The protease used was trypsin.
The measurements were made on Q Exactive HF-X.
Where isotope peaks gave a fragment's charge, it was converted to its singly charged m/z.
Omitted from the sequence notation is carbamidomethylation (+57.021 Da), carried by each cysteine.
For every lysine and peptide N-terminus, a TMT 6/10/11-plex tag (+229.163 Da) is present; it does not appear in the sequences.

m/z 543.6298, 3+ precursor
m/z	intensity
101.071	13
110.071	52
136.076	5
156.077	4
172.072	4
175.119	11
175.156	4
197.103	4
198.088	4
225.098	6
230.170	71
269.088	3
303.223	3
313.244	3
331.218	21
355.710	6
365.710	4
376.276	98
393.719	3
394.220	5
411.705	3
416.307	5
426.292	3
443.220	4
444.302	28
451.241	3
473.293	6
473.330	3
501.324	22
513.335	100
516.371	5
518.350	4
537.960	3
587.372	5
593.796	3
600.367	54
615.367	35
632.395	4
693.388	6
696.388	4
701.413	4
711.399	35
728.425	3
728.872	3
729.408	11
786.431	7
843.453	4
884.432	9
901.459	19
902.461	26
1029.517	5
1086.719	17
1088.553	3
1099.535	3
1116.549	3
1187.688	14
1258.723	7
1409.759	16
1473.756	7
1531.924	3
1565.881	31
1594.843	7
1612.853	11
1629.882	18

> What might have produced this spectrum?
TIGNNGDQSHK [99%]

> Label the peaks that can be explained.
y1 +K = 376.28 | y2 +H = 513.34 | y3 +S = 600.37 | y4 +Q = 728.43 | y5 +D = 843.45 | b1 +T = 331.22 | b2 +I = 444.30 | b3 +G = 501.32 | b4 +N = 615.37 | b5 +N = 729.41 | b6 +G = 786.43 | b7 +D = 901.46 | b8 +Q = 1029.52 | b9 +S = 1116.55 | y4-H2O++ = 355.71 | b2-H2O = 426.29 | b5-H2O = 711.40 | b7-NH3 = 884.43 | a1 = 303.22 | a2 = 416.31 | a3 = 473.33 | a4 = 587.37 | a5 = 701.41 | a9 = 1088.55 | prec-NH3+++ = 537.96 | int(GN) = 172.07 | int(SH-CO) = 197.10 | int(SH) = 225.10 | immonium Q = 101.07 | immonium H = 110.07 | cleaved tag = 230.17

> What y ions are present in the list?
y1, y2, y3, y4 and y5.